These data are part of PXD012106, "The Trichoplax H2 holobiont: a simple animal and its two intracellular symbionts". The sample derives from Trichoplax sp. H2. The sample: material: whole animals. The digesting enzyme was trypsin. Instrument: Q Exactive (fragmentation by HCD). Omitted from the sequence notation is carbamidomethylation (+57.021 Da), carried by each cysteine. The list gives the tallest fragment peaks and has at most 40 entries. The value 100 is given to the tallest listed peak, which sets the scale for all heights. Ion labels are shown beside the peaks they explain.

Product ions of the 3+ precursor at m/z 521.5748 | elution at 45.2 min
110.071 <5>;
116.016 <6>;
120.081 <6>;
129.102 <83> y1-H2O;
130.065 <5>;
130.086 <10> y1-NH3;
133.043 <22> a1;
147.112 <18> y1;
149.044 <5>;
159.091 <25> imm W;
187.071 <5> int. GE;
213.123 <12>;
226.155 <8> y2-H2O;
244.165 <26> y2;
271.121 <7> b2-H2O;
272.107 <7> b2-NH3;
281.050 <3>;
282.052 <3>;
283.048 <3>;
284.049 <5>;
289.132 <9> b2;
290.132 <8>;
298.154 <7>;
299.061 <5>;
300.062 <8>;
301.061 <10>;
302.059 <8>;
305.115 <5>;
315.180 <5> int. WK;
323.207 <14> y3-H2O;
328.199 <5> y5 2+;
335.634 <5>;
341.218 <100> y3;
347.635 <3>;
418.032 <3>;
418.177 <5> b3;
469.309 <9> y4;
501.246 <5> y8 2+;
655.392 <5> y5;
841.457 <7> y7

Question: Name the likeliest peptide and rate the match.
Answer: CKESGCGEWKPPK, 99%

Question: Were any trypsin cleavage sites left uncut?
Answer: Missed cleavage count: 1; located after K2.